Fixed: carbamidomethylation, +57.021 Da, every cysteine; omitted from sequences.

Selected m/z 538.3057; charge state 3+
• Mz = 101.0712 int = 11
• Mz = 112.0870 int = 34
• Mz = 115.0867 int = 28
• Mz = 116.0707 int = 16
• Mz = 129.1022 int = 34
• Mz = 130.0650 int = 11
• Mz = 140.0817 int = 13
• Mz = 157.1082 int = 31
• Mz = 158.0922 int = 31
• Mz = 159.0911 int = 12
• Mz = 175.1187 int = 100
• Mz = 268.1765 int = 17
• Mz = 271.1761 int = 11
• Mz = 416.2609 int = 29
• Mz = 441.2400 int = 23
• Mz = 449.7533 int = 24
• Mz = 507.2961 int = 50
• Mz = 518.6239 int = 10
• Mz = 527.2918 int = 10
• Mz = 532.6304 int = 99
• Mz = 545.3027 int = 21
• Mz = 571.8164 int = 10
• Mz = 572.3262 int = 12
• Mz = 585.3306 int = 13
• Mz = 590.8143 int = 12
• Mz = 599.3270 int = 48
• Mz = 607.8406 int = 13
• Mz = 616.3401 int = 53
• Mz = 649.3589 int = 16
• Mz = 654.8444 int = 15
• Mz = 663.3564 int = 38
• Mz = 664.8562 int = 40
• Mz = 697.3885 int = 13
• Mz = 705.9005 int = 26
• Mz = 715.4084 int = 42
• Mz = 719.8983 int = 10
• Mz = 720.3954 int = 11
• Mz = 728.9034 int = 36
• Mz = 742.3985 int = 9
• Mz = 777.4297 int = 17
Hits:
  RKWEAARVAEQLR, 99%
Theoretical neutral mass: 1611.8958 Da | Error: -0.3 ppm | Backbone bonds with an ion: 11 of 12
Fragment assignments: y1 (175.1187), precursor-NH3 3+ (532.6304), y5 (616.3401), y9 2+ (507.2961), b10 2+ (599.3270), y6 (715.4084), y11 2+ (664.8562), b11 2+ (663.3564), y12 2+ (728.9034), R-NH3 immonium (112.0870), y1-H2O (157.1082), y1-NH3 (158.0922), y3 (416.2609), b7 2+ (449.7533), b7-NH3 2+ (441.2400), y4 (545.3027), b2-NH3 (268.1765), b11-NH3 2+ (654.8444), W immonium (159.0911), b10-NH3 2+ (590.8143), y2-NH3 (271.1761), y12-NH3 2+ (720.3954), Q immonium (101.0712), y10 2+ (571.8164), b12 2+ (719.8983), y4-H2O (527.2918), b6 (742.3985)

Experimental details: The analysed material came from Homo sapiens. MS/MS fragmentation: HCD.